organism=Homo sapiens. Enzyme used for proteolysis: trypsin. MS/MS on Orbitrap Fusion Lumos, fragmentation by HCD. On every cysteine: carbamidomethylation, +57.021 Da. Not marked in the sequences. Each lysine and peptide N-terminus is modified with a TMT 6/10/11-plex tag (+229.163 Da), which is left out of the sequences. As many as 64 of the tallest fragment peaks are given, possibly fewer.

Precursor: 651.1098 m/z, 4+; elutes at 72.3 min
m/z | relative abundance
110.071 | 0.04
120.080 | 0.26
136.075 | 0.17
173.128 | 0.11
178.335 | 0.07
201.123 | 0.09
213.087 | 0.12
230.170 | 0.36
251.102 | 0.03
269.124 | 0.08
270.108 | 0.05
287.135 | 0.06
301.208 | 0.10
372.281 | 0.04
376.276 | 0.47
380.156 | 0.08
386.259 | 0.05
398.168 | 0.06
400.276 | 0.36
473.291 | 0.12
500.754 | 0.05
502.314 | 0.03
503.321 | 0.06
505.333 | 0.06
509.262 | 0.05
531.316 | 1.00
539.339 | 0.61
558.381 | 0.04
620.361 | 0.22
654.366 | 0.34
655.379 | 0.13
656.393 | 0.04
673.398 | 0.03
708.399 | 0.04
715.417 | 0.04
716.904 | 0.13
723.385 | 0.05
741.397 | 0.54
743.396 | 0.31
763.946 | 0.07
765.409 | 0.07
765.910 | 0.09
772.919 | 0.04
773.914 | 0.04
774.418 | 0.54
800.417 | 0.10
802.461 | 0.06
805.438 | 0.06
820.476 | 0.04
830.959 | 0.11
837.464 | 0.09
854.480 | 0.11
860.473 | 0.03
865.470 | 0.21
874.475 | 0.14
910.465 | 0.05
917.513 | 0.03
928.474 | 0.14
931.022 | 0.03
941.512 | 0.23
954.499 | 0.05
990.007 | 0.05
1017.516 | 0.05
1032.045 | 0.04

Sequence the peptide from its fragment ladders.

Precursor m/z 651.1098, charge 4+, neutral mass 2600.410 Da.

Starting from water plus a proton (19.018), the y series reads from the C-terminus:
y1 376.276: +357.258 = K(+229.16)
y2 539.339: +163.063 = Y
y3 654.366: +115.027 = D
y4 741.397: +87.031 = S
y5 854.480: +113.083 = L/I
y6 941.512: +87.032 = S
From: last y ion; to: whole peptide (MH+); difference: 1659.91 = an unread stretch

With a proton (1.007) as the starting point, the b ladder from the N-terminus reads:
b1 301.208: +300.201 = A with the terminal +229.16
b2 400.276: +99.068 = V
b3 531.316: +131.040 = M
b5 743.396: +212.080 = perhaps D + P (order unknown)
b6 800.417: +57.021 = G
b7 928.474: +128.057 = Q

b 928.474 plus y 941.512 differs from the neutral mass plus two protons by 732.44 = an unread stretch

Reading, N- to C-terminus: AVM[gap 212.080]GQ[gap 732.44]SLSDYK (unresolved stretches are given as masses). Read L as L or I.

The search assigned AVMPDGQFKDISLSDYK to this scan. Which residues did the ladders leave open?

- PD: calculated 212.080, observed 212.080
- FK(tmt)DI: calculated 732.437, observed 732.44
The peptide's calculated mass is 2600.413 Da.

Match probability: 99%
Interpreted peaks: F immonium (120.080) | Y immonium (136.075) | int(IS-CO) (173.128) | int(IS) (201.123) | int(PD) (213.087) | tag ion (230.170) | int(PDG) (270.108) | b(1) (301.208) | a(2) (372.281) | y(1) (376.276) | int(PDGQ) (398.168) | b(2) (400.276) | int(KD) (473.291) | a(3) (503.321) | int(FK) (505.333) | b(3) (531.316) | y(2) (539.339) | int(FKD) (620.361) | y(3) (654.366) | b(9)^2+ (716.904) | y(4)-H2O (723.385) | y(4) (741.397) | b(5) (743.396) | y(9)^2+ (763.946) | b(10)-H2O^2+ (765.409) | b(10)-NH3^2+ (765.910) | b(10)^2+ (774.418) | b(6) (800.417) | b(11)^2+ (830.959) | y(5) (854.480) | b(12)-H2O^2+ (865.470) | b(12)^2+ (874.475) | b(7)-H2O (910.465) | b(7) (928.474) | b(13)^2+ (931.022) | y(6) (941.512) | b(15)^2+ (1032.045)